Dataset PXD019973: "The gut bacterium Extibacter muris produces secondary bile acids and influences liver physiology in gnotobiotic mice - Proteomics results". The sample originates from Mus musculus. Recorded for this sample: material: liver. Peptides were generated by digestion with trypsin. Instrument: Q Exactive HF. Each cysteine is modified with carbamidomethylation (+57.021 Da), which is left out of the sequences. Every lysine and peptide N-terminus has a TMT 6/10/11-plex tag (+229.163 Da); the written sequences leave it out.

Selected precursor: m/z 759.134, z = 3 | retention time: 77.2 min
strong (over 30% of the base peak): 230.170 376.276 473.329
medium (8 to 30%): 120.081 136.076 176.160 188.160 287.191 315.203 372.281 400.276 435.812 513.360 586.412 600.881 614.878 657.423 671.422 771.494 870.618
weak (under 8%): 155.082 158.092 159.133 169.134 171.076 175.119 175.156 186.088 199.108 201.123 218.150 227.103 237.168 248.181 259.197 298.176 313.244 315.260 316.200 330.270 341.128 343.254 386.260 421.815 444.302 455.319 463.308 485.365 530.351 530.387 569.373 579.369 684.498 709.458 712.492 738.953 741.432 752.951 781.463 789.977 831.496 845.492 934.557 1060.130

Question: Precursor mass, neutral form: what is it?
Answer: Multiplying (m/z − 1.00728) by 3 gives a neutral mass of 2274.380 Da.

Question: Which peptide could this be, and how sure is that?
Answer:
- GLLKPTCLYGQLPK	near certain

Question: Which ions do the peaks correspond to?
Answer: immonium Y = 136.076 | int. GQ-CO = 158.092 | int. GQ = 186.088 | int. PT = 199.108 | whole tag = 230.170 | y2 2+ = 237.168 | a1 = 259.197 | b1 = 287.191 | a2 = 372.281 | y1 = 376.276 | b2 = 400.276 | b4 2+ = 435.812 | y2-H2O = 455.319 | y2 = 473.329 | a3 = 485.365 | b3 = 513.360 | y3 = 586.412 | b7 2+ = 614.878 | b8 2+ = 671.422 | b9 2+ = 752.951 | y5 = 771.494 | b10 2+ = 781.463 | b11 2+ = 845.492 | b4 = 870.618 | y6 = 934.557

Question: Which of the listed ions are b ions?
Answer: b1, b2, b3, b4, b7, b8, b9, b10 and b11.

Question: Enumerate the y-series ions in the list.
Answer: y1, y2, y3, y5 and y6.

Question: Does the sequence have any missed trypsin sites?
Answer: No.